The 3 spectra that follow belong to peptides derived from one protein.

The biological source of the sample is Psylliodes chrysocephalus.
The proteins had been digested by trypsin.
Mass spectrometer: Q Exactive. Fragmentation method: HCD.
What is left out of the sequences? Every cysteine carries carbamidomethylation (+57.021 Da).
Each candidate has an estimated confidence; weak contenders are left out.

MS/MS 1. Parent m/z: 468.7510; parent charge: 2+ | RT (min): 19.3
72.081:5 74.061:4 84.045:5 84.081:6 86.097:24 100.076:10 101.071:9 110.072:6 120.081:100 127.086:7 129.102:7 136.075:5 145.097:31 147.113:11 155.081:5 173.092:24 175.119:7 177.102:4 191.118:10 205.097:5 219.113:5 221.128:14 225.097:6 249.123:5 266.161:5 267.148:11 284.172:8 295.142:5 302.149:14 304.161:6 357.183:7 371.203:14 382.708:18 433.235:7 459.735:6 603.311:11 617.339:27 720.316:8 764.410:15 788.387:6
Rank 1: ATFFVSHK
Estimated confidence: confident
Not ruled out: none
What each peak is:
mz,ion
147.113,y1 +K
284.172,y2 +H
371.203,y3 +S
617.339,y5 +FV
764.410,y6 +F
382.708,y6^2
433.235,y7^2 +T
173.092,b2 +AT
129.102,y1-H2O
266.161,y2-H2O
267.148,y2-NH3
155.081,b2-H2O
302.149,b3-H2O
145.097,a2
221.128,internal-TF-CO
225.097,internal-SH
249.123,internal-TF
295.142,internal-FF
72.081,imm. V
74.061,imm. T
84.081,imm. K-NH3
110.072,imm. H
120.081,imm. F

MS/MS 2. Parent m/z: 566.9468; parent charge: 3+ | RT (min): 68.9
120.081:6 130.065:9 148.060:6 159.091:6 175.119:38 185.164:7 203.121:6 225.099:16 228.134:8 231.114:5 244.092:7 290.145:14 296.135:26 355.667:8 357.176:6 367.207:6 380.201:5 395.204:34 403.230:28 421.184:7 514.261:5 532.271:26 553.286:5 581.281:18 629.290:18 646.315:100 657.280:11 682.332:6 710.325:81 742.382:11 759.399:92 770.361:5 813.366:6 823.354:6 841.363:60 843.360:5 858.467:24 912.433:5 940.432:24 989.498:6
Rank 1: SHAVWEMVLNELDR
Estimated confidence: confident
Not ruled out: none
What each peak is:
mz,ion
175.119,y1 +R
290.145,y2 +D
403.230,y3 +L
532.271,y4 +E
646.315,y5 +N
759.399,y6 +L
380.201,y6^2
858.467,y7 +V
989.498,y8 +M
225.099,b2 +SH
296.135,b3 +A
395.204,b4 +V
581.281,b5 +W
710.325,b6 +E
355.667,b6^2
841.363,b7 +M
421.184,b7^2
940.432,b8 +V
514.261,y4-H2O
629.290,y5-NH3
823.354,b7-H2O
367.207,a4
553.286,a5
682.332,a6
813.366,a7
912.433,a8
203.121,internal-MV-CO
228.134,internal-LN
231.114,internal-MV
244.092,internal-NE
357.176,internal-LNE
159.091,imm. W

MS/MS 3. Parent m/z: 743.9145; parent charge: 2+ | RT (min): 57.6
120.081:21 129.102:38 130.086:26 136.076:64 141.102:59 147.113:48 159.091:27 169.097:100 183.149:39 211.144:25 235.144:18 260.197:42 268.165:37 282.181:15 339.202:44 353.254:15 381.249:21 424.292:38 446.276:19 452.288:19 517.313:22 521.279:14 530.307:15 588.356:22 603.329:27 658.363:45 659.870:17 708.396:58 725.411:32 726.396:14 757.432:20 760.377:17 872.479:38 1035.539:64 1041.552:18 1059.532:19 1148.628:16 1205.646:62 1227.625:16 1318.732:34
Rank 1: APLGLYFHAAWLK
Estimated confidence: confident
Not ruled out: none
What each peak is:
mz,ion
147.113,y1 +K
260.197,y2 +L
446.276,y3 +W
517.313,y4 +A
588.356,y5 +A
725.411,y6 +H
872.479,y7 +F
1035.539,y8 +Y
1148.628,y9 +L
1205.646,y10 +G
603.329,y10^2
1318.732,y11 +L
659.870,y11^2
708.396,y12^2 +P
169.097,b2 +AP
282.181,b3 +L
339.202,b4 +G
452.288,b5 +L
1041.552,b10
521.279,b10^2
1227.625,b11 +W
129.102,y1-H2O
130.086,y1-NH3
141.102,a2
424.292,a5
183.149,internal-PL-CO
211.144,internal-PL
268.165,internal-PLG
381.249,internal-PLGL
120.081,imm. F
136.076,imm. Y
159.091,imm. W

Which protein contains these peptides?
Chitin-binding type-2 domain-containing protein (PSYICH_LOCUS423, A0A9P0G6B8).

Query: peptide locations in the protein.
ATFFVSHK (229-236), SHAVWEMVLNELDR (360-373), APLGLYFHAAWLK (418-430).

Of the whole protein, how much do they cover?
Covered: 35 of 534 residues = 7%.